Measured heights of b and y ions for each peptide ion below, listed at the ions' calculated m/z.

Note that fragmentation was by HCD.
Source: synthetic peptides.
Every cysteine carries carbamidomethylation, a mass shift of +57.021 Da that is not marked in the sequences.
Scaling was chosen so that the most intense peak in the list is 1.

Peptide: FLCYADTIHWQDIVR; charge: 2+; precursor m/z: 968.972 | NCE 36
'175.12': 0.63 y1
'261.16': 0.41 b2
'387.27': 0.86 y3
'421.19': 0.54 b3
'502.30': 0.30 y4
'630.36': 0.66 y5
'816.44': 0.84 y6
'953.50': 1.00 y7
'1066.58': 0.38 y8
'1167.63': 0.70 y9
'1282.65': 0.51 y10
'1353.69': 0.53 y11
'1516.75': 0.42 y12

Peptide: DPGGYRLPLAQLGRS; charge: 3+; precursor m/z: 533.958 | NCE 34
'106.05': 0.04 y1
'213.09': 0.13 b2
'216.63': 0.01 y4^2
'262.15': 0.02 y2
'270.11': 0.06 b3
'280.66': 0.01 y5^2
'316.18': 0.02 y6^2
'319.17': 0.15 y3
'323.65': 0.03 b6^2
'327.13': 0.03 b4
'380.19': 0.09 b7^2
'421.25': 0.04 y8^2
'428.72': 0.11 b8^2
'432.26': 0.22 y4
'477.79': 0.01 y9^2
'490.19': 0.01 b5
'520.78': 0.02 b10^2
'555.84': 0.04 y10^2
'560.32': 0.19 y5
'631.35': 0.20 y6
'637.37': 0.09 y11^2
'646.29': 0.01 b6
'665.88': 0.25 y12^2
'694.39': 1.00 y13^2
'742.92': 0.03 y14^2
'759.38': 0.06 b7
'841.49': 0.05 y8
'954.57': 0.01 y9
'969.52': 0.02 b9
'1040.55': 0.02 b10

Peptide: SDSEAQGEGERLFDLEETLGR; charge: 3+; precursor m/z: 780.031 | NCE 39
'175.12': 0.69 y1
'203.07': 1.00 b2
'232.14': 0.19 y2
'290.10': 0.32 b3
'345.22': 0.13 y3
'419.14': 0.09 b4
'446.27': 0.48 y4
'490.18': 0.07 b5
'575.31': 0.43 y5
'674.86': 0.18 y11^2
'704.36': 0.32 y6
'767.90': 0.52 y13^2
'817.44': 0.99 y7
'832.42': 0.12 y14^2
'860.93': 0.77 y15^2
'924.96': 0.26 y16^2
'932.47': 0.36 y8
'960.48': 0.61 y17^2
'1025.00': 0.09 y18^2
'1068.51': 0.13 y19^2
'1079.54': 0.30 y9
'1192.62': 0.23 y10

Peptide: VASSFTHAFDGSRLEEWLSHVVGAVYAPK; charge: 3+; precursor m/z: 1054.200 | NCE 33
'147.11': 0.25 y1
'171.11': 0.16 b2
'244.17': 1.00 y2
'258.14': 0.13 b3
'315.20': 0.22 y3
'478.27': 0.18 y4
'682.32': 0.05 b13^2
'705.39': 0.15 y7
'730.35': 0.10 b7
'801.39': 0.10 b8
'804.46': 0.18 y8
'867.91': 0.08 b16^2
'948.46': 0.06 b9
'960.95': 0.09 b17^2
'1049.56': 0.21 y19^2
'1061.01': 0.11 b19^2
'1063.48': 0.15 b10
'1129.53': 0.15 b20^2
'1179.07': 0.09 b21^2
'1180.61': 0.09 y21^2
'1216.12': 0.10 y22^2
'1228.60': 0.10 b22^2
'1257.11': 0.11 b23^2
'1284.65': 0.12 y23^2
'1292.63': 0.09 b24^2
'1335.18': 0.09 y24^2
'1342.17': 0.09 b25^2
'1459.22': 0.14 b27^2

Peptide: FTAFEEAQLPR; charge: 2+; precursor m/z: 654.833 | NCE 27
'175.12': 0.05 y1
'249.12': 0.44 b2
'272.17': 0.51 y2
'320.16': 0.19 b3
'385.26': 0.25 y3
'421.72': 0.02 y7^2
'467.23': 0.06 b4
'495.26': 0.11 y8^2
'513.31': 0.22 y4
'530.77': 0.05 y9^2
'581.30': 0.04 y10^2
'584.35': 0.47 y5
'596.27': 0.05 b5
'713.39': 0.72 y6
'725.31': 0.03 b6
'796.35': 0.03 b7
'842.44': 0.99 y7
'924.41': 0.03 b8
'989.51': 0.80 y8
'1037.49': 0.03 b9
'1060.54': 1.00 y9
'1161.59': 0.11 y10

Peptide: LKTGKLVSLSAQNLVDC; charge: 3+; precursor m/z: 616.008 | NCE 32
'179.05': 0.58 y1
'242.19': 0.09 b2
'294.08': 1.00 y2
'343.23': 0.01 b3
'370.76': 0.01 b7^2
'393.14': 0.05 y3
'400.26': 0.02 b4
'506.23': 0.01 y4
'514.33': 0.02 b10^2
'528.35': 0.03 b5
'549.85': 0.03 b11^2
'613.88': 0.14 b12^2
'641.43': 0.04 b6
'670.90': 0.34 b13^2
'727.44': 0.17 b14^2
'740.50': 0.10 b7
'776.97': 0.03 b15^2
'827.53': 0.04 b8
'834.49': 0.02 b16^2
'940.62': 0.06 b9
'1027.65': 0.03 b10
'1098.69': 0.04 b11
'1226.75': 0.03 b12
'1340.79': 0.02 b13

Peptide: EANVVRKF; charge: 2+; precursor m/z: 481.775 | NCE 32
'166.09': 0.12 y1
'201.09': 0.14 b2
'275.18': 0.01 y4^2
'294.18': 0.09 y2
'315.13': 0.20 b3
'324.71': 0.07 y5^2
'381.73': 0.17 y6^2
'399.24': 0.16 b7^2
'414.20': 0.04 b4
'417.25': 0.17 y7^2
'450.28': 0.31 y3
'549.35': 1.00 y4
'648.42': 0.44 y5
'669.37': 0.04 b6
'762.46': 0.72 y6
'797.46': 0.07 b7
'833.50': 0.09 y7

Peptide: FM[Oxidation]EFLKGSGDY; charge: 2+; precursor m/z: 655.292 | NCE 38
'182.08': 0.98 y1
'295.11': 0.67 b2
'297.11': 0.28 y2
'354.13': 0.06 y3
'424.15': 0.80 b3
'441.16': 0.03 y4
'498.18': 0.09 y5
'571.22': 0.09 b4
'626.28': 1.00 y6
'684.31': 0.02 b5
'739.36': 0.35 y7
'869.42': 0.02 b7
'886.43': 0.19 y8
'1015.47': 0.14 y9